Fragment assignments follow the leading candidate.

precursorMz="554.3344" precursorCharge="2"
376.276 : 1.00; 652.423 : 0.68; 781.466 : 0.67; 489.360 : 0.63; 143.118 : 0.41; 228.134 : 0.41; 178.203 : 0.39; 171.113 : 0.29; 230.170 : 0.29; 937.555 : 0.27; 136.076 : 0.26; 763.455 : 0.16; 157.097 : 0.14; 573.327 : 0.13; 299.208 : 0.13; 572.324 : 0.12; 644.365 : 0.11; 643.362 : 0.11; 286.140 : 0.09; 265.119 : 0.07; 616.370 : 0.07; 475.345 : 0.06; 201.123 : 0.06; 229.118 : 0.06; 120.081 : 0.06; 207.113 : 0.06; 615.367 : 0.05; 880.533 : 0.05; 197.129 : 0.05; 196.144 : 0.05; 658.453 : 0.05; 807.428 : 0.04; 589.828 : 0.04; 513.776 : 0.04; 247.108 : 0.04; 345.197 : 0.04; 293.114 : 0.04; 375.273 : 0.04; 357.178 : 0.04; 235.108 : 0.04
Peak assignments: y1 = 376.276; y3 = 652.423; y4 = 781.466; y2 = 489.360; a2 = 143.118; b3 = 228.134; b2 = 171.113; tag ion = 230.170; y6 = 937.555; imm(Y) = 136.076; y4-H2O = 763.455; internal-VG = 157.097; internal-GVE = 286.140; internal-EY-CO = 265.119; internal-VE-CO = 201.123; internal-VE = 229.118; y5 = 880.533; internal-EY = 293.114
Possible peptides:
  AVGVEYIK[TMT6plex] [0.99]
Mods: a TMT 6/10/11-plex tag on K8 | Formula: C49[13C]4H87N10[15N]O14 | Monoisotopic mass: 1106.6539 Da | Error: +0.4 ppm | Source protein: Choline dehydrogenase, mitochondrial (Chdh, Q8BJ64) | Taxon: Mus musculus

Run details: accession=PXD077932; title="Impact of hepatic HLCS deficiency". Taxonomy: Mus musculus. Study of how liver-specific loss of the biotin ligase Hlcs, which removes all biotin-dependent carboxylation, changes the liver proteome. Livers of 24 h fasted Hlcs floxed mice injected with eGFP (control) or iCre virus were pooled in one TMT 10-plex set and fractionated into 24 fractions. Proteolysis was carried out with trypsin. Setup: Orbitrap Fusion Lumos, HCD.